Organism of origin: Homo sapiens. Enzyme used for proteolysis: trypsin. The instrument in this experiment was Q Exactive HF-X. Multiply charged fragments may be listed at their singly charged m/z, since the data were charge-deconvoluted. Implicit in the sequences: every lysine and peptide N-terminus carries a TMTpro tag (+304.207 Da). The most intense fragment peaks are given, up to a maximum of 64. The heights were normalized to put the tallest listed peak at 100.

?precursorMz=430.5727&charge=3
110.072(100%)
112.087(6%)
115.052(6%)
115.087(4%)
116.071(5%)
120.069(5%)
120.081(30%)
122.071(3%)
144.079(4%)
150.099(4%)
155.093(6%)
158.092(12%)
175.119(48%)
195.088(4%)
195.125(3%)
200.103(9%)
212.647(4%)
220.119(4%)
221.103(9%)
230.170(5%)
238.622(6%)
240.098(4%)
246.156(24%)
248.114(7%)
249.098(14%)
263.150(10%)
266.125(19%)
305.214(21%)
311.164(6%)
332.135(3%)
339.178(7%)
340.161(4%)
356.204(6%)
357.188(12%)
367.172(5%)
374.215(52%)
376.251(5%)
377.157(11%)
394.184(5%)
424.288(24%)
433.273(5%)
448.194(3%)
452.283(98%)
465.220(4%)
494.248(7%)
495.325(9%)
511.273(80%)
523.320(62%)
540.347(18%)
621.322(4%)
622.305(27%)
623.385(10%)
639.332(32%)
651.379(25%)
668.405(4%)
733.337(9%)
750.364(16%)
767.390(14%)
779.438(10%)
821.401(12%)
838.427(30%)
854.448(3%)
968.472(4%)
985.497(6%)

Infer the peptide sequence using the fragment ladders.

The precursor is at m/z 430.5727, its charge is 3+, and its neutral mass is 1288.696 Da.

y series (read from the C-terminus; start 19.018, water plus a proton):
y1 175.119: +156.101 = R
y2 246.156: +71.037 = A
y3 374.215: +128.059 = Q
y4 511.273: +137.058 = H
y5 639.332: +128.059 = Q
y6 767.390: +128.058 = Q
y7 838.427: +71.037 = A
Mass difference, last y ion to MH+: 451.28 = F with the terminal +304.21

Take a proton (1.007) as the start and read the b series from the N-terminus:
b1 452.283: +451.276 = F with the terminal +304.21
b2 523.320: +71.037 = A
b3 651.379: +128.059 = Q
b4 779.438: +128.059 = Q

Match = FAQQHQAR, mass (calc.) = 1288.696 Da.

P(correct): 99%
Ions assigned: 110.07 immonium H | 112.09 immonium R-NH3 | 120.08 immonium F | 158.09 y1-NH3 | 175.12 y1 | 200.10 internal-AQ | 246.16 y2 | 266.13 internal-QH | 305.21 cleaved tag | 356.20 y3-H2O | 357.19 y3-NH3 | 374.22 y3 | 394.18 internal-QQH | 424.29 a1 | 452.28 b1 | 465.22 internal-AQQH | 494.25 y4-NH3 | 495.33 a2 | 511.27 y4 | 523.32 b2 | 622.31 y5-NH3 | 623.39 a3 | 639.33 y5 | 651.38 b3 | 750.36 y6-NH3 | 767.39 y6 | 779.44 b4 | 821.40 y7-NH3 | 838.43 y7